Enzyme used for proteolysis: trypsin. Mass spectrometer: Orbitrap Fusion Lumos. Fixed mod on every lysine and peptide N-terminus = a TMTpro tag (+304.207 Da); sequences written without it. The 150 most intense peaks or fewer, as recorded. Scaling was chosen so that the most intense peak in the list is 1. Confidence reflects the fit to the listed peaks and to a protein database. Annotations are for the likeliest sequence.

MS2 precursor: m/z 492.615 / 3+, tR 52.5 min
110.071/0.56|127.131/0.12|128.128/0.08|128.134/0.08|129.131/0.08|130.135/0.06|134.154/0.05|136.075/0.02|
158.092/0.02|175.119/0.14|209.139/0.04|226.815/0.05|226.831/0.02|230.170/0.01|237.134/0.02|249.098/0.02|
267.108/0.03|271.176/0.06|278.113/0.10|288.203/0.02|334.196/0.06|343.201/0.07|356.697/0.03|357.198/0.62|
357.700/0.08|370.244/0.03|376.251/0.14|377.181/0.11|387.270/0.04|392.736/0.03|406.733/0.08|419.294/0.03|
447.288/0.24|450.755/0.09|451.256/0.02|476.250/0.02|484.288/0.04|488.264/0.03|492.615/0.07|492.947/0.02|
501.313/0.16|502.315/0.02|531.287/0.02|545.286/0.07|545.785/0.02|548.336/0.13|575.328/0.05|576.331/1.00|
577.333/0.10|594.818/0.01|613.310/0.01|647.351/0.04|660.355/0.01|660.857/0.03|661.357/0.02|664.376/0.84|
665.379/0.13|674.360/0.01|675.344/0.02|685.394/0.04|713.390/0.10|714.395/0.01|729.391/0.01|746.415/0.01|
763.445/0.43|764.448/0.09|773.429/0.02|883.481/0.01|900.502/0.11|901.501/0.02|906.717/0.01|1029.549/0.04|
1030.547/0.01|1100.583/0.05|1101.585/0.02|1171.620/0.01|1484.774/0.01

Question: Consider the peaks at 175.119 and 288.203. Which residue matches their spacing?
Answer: The distance between the peaks is 113.084, which fits the residue mass of leucine or isoleucine (L/I), 113.084.

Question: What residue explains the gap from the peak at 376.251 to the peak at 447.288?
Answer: Peak-to-peak difference 71.037; matches alanine (A), residue mass 71.037.

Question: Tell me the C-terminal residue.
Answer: R, that is, arginine.

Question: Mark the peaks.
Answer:
175.119	y1
288.203	y2
387.270	y3
501.313	y4
664.376	y5
763.445	y6
900.502	y7
450.755	y7^2
1029.549	y8
1100.583	y9
376.251	b1
447.288	b2
576.331	b3
713.390	b4
357.198	b4^2
406.733	b5^2
488.264	b6^2
545.286	b7^2
594.818	b8^2
158.092	y1-NH3
271.176	y2-NH3
370.244	y3-NH3
484.288	y4-NH3
647.351	y5-NH3
746.415	y6-NH3
883.481	y7-NH3
419.294	a2
548.336	a3
685.394	a4
492.615	prec^3
209.139	int HV-CO
237.134	int HV
249.098	int EH-H2O
267.108	int EH
278.113	int YN
377.181	int VYN
476.250	int VYNV
110.071	H immonium
136.075	Y immonium
127.131	reporter
128.128	reporter
128.134	reporter
129.131	reporter
130.135	reporter
134.154	reporter
357.700	b4^2 iso1
451.256	y7^2 iso1
492.947	prec^3 iso1
502.315	y4 iso1
545.785	b7^2 iso1
577.333	b3 iso1
665.379	y5 iso1
714.395	b4 iso1
764.448	y6 iso1
901.501	y7 iso1
1030.547	y8 iso1
1101.585	y9 iso1

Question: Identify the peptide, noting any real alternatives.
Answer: AAEHVYNVLR (confident, 99%)

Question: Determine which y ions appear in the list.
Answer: y1, y2, y3, y4, y5, y6, y7, y8 and y9.

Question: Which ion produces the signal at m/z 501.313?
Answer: At m/z 501.313 the ion is y4, which denotes the last 4 residues (NVLR), charge 1+.

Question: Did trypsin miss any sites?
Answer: No.

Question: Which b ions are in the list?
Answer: b1, b2, b3, b4, b5, b6, b7 and b8.